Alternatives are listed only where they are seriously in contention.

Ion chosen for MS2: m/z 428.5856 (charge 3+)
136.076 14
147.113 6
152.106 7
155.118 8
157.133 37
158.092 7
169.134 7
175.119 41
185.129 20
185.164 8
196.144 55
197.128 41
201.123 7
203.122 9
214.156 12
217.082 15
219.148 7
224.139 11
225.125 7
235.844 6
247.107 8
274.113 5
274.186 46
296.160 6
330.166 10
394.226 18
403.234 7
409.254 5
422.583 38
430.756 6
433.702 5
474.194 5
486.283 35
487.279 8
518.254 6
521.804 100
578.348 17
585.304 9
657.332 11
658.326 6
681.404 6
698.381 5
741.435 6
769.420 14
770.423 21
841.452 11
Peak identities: 157.13 [int(LA-CO)]; 158.09 [y1-NH3]; 175.12 [y1]; 185.13 [int(LA)]; 214.16 [a2]; 224.14 [b2-H2O]; 225.13 [b2-NH3]; 274.19 [y2]; 296.16 [b3-NH3]; 394.23 [y6++]; 403.23 [y3]; 422.58 [precursor-H2O+++]; 486.28 [y8++]; 518.25 [y4]; 521.80 [y9++]; 578.35 [y10++]; 657.33 [y5-NH3]; 769.42 [y6-H2O]; 770.42 [y6-NH3]; 841.45 [y7-NH3]
Rank 1: QLALAIRDEVR
ID confidence: very high, 99%
PTMs: none; Chemical formula: C55H98N18O17; Calculated mass: 1282.7357 Da; Explained intensity: 63%; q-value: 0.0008; Protein's organism: Cupriavidus metallidurans; Residues the ladder does not order: L4-A5, I6-R7

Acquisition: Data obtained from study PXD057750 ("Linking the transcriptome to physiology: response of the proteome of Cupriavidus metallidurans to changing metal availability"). The analysed material came from Cupriavidus metallidurans CH34. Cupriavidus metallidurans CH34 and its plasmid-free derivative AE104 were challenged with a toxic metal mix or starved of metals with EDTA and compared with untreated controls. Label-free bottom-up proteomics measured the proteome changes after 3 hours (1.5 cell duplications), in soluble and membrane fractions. Sample details: medium: Tris-buffered mineral salt medium with sodium gluconate. Proteolysis: trypsin. Run on Orbitrap Exploris 480, fragmented with HCD.